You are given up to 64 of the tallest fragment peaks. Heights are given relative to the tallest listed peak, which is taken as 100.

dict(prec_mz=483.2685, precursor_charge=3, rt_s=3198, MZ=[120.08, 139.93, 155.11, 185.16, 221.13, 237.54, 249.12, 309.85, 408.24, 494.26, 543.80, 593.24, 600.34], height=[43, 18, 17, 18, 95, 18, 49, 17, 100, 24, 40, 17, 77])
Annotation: 120.08 (imm F) | 221.13 (a2) | 249.12 (b2) | 408.24 (y6(2+)) | 494.26 (y8(2+)) | 543.80 (y9(2+)) | 600.34 (y10(2+))
Top hit: TFLVGN[Deamidated]LEIRER, 0.90
Modifications: deamidation on N6 | Formula: C64H106N18O20 | Cleavages seen: 4 of 11 | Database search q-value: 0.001 | Protein match: Cartilage intermediate layer protein 1 (CILP, O75339) | Protein positions: 728-739 | Precursor neutral mass: 1446.784 Da

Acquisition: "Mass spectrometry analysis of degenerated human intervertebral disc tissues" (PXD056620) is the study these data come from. Species sampled: Homo sapiens. Recorded for this sample: material: intervertebral disc; clinical group: degenerative disc disease. Peptides were generated by digestion with trypsin. Data were collected with HCD fragmentation on Q Exactive HF.